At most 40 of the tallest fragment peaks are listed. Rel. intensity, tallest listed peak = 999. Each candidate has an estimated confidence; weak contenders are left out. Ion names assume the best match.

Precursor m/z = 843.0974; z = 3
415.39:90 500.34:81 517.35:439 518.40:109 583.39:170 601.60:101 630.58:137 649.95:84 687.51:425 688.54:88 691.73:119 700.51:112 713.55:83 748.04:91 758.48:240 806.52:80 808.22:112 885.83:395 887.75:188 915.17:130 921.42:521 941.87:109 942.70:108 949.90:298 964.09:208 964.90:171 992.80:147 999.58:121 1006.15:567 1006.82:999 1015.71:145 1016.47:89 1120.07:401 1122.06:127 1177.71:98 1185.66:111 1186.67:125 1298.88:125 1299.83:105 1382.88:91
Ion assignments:
y4: 517.35
y5: 630.58
y6: 687.51
y7: 758.48
y8: 887.75
y9: 1015.71
y17 2+: 964.09
y20 2+: 1122.06
b3: 415.39
b5: 601.60
b9: 999.58
b10: 1185.66
b11: 1298.88
b11 2+: 649.95
b15 2+: 885.83
b16 2+: 921.42
b17 2+: 949.90
b18 2+: 1006.15
b20 2+: 1120.07
b5-H2O: 583.39
b12-H2O 2+: 691.73
b13-H2O 2+: 748.04
y4-NH3 or b9 2+: 500.34
b6 or b12 2+: 700.51
y4 isotope: 518.40
y6 isotope: 688.54
b11 isotope: 1299.83
Putative peptide: (cam)-VEESVVNQGWITLQEAGINLDR (50%); or VE(cam)ESVVNQGWITLQEAGINLDR (15%); or VEE(cam)SVVNQGWITLQEAGINLDR (10%)
The fragments leave the site open.
Measured neutral mass: 2526.270 Da

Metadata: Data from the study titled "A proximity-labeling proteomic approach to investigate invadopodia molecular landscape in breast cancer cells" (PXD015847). The sample was obtained from Homo sapiens. BioID proximity biotinylation was used to map the in-cell neighbours of the invadopodia protein Tks5 in MDA-MB-231 breast cancer cells seeded on gelatin. Biotinylated proteins captured from cells expressing full-length Tks5-BirA*, PX-domain-deleted Tks5-BirA* (short form, not localized to invadopodia) or BirA* alone were compared by label-free quantification, with biological duplicates each injected three times. For digestion, trypsin was used. Recorded on LTQ Orbitrap Velos. Low-resolution MS/MS; allow 0.5 m/z on fragment masses.